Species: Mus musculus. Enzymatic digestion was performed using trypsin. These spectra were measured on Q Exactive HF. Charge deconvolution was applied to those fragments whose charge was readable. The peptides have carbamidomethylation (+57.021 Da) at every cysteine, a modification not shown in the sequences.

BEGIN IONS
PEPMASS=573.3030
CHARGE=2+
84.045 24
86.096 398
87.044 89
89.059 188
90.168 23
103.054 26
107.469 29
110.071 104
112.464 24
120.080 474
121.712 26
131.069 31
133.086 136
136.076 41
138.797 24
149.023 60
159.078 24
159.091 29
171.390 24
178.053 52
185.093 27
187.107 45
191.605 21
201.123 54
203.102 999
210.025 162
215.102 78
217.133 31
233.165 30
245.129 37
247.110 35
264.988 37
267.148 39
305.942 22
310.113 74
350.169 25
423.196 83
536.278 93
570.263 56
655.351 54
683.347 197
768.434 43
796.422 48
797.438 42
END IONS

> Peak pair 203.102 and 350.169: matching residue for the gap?
The gap comes to 147.067. The residue that fits is phenylalanine (F), residue mass 147.068.

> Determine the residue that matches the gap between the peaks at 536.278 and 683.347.
A gap of 147.069 fits phenylalanine (F), residue mass 147.068.

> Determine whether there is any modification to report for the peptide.
Modifications to report: none.

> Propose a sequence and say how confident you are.
HGDLLFLFPS
ID confidence: high, 99%

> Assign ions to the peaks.
| m/z | ion |
|---|---|
| 86.10 | imm(L/I) |
| 110.07 | imm(H) |
| 120.08 | imm(F) |
| 185.09 | y2-H2O |
| 203.10 | y2 |
| 217.13 | FP-CO internal |
| 245.13 | FP internal |
| 310.11 | b3 |
| 350.17 | y3 |
| 423.20 | b4 |
| 536.28 | b5 |
| 655.35 | a6 |
| 683.35 | b6 |
| 768.43 | a7 |
| 796.42 | b7 |

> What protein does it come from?
Nuclear protein localization protein 4 homolog (Nploc4, P60670), residues 71 to 80.

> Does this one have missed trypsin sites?
Missed cleavages: none.

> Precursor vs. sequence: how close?
Theoretical m/z 573.3031; mass error -0.2 ppm.

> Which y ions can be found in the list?
y2 and y3.